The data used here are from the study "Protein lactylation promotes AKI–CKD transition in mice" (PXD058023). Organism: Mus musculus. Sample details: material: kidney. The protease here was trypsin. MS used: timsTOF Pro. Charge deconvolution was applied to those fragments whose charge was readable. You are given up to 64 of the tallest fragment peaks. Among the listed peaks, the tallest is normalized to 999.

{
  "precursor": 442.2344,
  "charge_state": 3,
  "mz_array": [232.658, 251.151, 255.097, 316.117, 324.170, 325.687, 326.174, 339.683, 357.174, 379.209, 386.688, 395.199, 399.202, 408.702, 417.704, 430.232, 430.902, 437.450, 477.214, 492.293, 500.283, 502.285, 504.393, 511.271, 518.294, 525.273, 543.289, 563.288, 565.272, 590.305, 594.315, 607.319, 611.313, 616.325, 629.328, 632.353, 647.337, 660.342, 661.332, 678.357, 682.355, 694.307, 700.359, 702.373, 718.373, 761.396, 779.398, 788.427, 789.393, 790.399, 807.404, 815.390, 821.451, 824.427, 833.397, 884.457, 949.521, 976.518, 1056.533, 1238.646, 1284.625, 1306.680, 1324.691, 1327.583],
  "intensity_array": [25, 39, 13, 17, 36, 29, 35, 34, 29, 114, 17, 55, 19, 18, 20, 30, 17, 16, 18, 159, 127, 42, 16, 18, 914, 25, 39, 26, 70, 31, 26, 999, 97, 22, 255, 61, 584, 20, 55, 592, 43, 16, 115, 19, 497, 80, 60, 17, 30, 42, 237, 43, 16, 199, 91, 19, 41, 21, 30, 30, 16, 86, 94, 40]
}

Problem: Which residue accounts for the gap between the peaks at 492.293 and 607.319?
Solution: Observed 115.026, residue mass 115.027, matched to aspartate (D).

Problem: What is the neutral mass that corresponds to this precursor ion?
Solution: First m/z − 1.00728, then × 3: 1323.681 Da.

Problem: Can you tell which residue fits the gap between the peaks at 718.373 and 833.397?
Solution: They sit 115.024 apart, and that matches aspartate (D) (residue mass 115.027).

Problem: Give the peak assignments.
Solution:
* 251.151 = b2
* 316.117 = DAE internal
* 324.170 = y4²⁺
* 339.683 = b6²⁺
* 379.209 = b3
* 395.199 = b7-H2O²⁺
* 492.293 = b4
* 500.283 = y3-H2O
* 511.271 = b8²⁺
* 518.294 = y3
* 607.319 = b5
* 629.328 = y4-H2O
* 647.337 = y4
* 660.342 = b6-H2O
* 661.332 = b6-NH3
* 678.357 = b6
* 700.359 = y5-H2O
* 718.373 = y5
* 789.393 = b7-H2O
* 807.404 = b7
* 815.390 = y6-H2O
* 833.397 = y6
* 1056.533 = y8-H2O
* 1324.691 = parent

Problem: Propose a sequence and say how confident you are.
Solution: LHQLDAEK[hydroxyisobutyryl]ER
Estimated confidence: probable, 90%
Competing matches: none in contention

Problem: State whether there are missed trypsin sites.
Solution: Zero.

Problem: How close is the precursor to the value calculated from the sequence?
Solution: The error is +2.3 ppm relative to the theoretical m/z of 442.2334.

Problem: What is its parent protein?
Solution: Tripeptidyl-peptidase 2 (Tpp2, Q64514), residues 1073 to 1082.

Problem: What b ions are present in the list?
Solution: b2, b3, b4, b5, b6, b7 and b8.